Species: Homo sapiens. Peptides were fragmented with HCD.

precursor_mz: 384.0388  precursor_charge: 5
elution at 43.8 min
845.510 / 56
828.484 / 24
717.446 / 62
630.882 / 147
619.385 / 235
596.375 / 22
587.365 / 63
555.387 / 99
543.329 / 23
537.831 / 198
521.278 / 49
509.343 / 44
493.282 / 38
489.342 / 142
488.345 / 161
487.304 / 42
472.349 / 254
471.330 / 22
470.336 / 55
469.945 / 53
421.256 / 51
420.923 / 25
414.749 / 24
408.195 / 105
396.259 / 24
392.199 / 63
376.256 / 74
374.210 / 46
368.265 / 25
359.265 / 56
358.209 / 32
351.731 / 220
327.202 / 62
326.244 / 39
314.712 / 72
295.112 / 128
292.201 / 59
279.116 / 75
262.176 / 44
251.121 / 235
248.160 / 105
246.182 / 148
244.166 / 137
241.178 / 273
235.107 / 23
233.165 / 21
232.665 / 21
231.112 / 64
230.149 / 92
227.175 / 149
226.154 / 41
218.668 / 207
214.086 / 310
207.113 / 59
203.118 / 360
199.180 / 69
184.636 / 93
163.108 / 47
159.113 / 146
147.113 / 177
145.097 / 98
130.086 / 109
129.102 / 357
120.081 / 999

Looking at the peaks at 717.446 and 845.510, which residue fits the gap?
Gap 128.064: glutamine (Q), residue mass 128.059.

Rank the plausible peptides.
  PKGLLFSVTKQDLLKTK | 99%

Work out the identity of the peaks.
120.081: F immonium | 129.102: y(1)-H2O | 537.831: y(9)++ | 147.113: y(1) | 630.882: y(11)++ | 489.342: y(4) | 130.086: y(1)-NH3 | 248.160: y(2) | 230.149: y(2)-H2O | 376.256: y(3) | 587.365: y(10)++ | 717.446: y(6) | 845.510: y(7) | 469.945: y(12)+++ | 509.343: b(5) | 487.304: y(8)++ | 226.154: b(2) | 358.209: int(TKQ) | 368.265: a(4) | 420.923: y(11)+++ | 828.484: y(7)-NH3 | 414.749: y(7)-NH3++ | 396.259: b(4) | 471.330: y(4)-H2O
Apparently also in the isolation window: FM[+15.9949]LIVK (2+), giving 246.182: y(2) | 295.112: b(2) | 359.265: y(3) | 408.195: b(3) | 472.349: y(4) | 521.278: b(4) | 619.385: y(5)